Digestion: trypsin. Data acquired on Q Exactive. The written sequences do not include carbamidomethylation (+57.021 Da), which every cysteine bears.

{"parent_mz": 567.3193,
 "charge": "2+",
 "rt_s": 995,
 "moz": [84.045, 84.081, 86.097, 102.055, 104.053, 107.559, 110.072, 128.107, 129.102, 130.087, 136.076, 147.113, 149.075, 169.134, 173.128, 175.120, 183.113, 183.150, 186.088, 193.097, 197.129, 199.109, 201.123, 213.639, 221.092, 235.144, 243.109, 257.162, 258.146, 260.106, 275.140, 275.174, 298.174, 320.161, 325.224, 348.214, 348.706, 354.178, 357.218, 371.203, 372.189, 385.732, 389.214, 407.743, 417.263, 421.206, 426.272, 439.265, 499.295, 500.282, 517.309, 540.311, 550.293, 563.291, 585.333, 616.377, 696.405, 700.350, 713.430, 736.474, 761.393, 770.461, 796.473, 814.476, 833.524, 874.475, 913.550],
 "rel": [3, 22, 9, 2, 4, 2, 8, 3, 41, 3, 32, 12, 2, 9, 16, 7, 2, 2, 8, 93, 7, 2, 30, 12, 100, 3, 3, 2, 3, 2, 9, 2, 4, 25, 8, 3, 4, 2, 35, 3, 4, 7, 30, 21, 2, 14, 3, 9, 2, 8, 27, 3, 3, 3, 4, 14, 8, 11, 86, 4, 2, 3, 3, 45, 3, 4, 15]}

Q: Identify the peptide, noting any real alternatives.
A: GYVTPVKNQK, probability 0.99

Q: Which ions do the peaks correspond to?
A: 84.045 Imm-Q-NH3, 84.081 Imm-K-NH3, 129.102 y1-H2O+, 130.087 y1-NH3+, 136.076 Imm-Y, 147.113 y1+, 169.134 internal PV-CO, 173.128 internal VT-CO, 183.113 internal VT-H2O, 193.097 a2+, 197.129 internal PV, 199.109 internal TP, 201.123 internal VT, 221.092 b2+, 243.109 internal NQ, 257.162 y2-H2O+, 258.146 y2-NH3+, 275.174 y2+, 298.174 internal VTP, 320.161 b3+, 325.224 internal PVK, 348.706 y6-NH3++, 357.218 y6++, 371.203 y3-H2O+, 372.189 y3-NH3+, 389.214 y3+, 407.743 y7++, 421.206 b4+, 426.272 internal TPVK, 439.265 internal PVKN, 499.295 y4-H2O+, 500.282 y4-NH3+, 517.309 y4+, 616.377 y5+, 696.405 y6-NH3+, 713.430 y6+, 796.473 y7-H2O+, 814.476 y7+, 913.550 y8+